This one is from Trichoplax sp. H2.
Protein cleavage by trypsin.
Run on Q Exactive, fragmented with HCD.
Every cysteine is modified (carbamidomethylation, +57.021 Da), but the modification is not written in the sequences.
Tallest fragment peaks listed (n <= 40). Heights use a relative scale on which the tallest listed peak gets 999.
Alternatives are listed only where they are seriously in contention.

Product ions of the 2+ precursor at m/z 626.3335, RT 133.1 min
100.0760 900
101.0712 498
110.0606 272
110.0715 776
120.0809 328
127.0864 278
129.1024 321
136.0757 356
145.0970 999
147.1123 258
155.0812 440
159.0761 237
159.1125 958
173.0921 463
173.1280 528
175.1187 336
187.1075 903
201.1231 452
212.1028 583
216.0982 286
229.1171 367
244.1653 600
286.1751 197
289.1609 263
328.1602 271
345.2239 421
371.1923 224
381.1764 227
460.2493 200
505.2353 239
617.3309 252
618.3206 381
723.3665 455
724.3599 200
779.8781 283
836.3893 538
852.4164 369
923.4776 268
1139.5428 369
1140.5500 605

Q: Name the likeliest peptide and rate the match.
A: QSLSLTSYQPK - high

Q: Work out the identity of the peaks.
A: 147.11 [y1] | 244.17 [y2] | 723.37 [y6] | 923.48 [y8] | 216.10 [b2] | 129.10 [y1-H2O] | 101.07 [a1] | 617.33 [precursor-H2O++] | 136.08 [immonium Y]

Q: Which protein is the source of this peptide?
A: Uncharacterized protein (TRIADDRAFT_60315, B3S7W1, Trichoplax adhaerens), residues 24 to 34.

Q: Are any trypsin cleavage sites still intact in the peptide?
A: Zero missed sites.

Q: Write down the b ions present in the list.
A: b2.

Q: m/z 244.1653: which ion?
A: That peak, m/z 244.1653, is y2: the last 2 residues (PK), charge 1+.